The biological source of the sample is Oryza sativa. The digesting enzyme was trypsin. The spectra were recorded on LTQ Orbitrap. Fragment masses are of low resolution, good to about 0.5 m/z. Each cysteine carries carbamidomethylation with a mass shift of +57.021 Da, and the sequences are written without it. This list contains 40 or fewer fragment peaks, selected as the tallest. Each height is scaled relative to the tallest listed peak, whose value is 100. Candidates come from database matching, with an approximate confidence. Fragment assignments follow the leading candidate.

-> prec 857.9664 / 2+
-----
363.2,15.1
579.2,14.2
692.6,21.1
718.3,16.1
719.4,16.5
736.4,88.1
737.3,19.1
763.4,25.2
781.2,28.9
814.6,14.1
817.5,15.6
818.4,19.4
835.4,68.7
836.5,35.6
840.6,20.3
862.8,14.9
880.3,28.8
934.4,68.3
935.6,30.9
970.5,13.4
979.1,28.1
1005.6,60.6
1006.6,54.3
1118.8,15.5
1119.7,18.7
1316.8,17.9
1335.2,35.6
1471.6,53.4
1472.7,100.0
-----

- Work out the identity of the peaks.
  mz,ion
736.4,y6
835.4,y7 +V
934.4,y8 +V
1005.6,y9 +A
1118.8,y10 +L
363.2,b3 +YAQ
781.2,b7
880.3,b8 +V
1471.6,b13
718.3,y6-H2O
719.4,y6-NH3
817.5,y7-H2O
818.4,y7-NH3
579.2,b5-H2O
763.4,b7-H2O
1316.8,b12-H2O
737.3,y6 M+1
836.5,y7 M+1
935.6,y8 M+1

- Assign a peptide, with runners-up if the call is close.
  YAQFSLAVVNQIHPK (0.99)

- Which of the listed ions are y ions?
  y6, y7, y8, y9 and y10.

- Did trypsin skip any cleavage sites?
  Missed cleavages: none.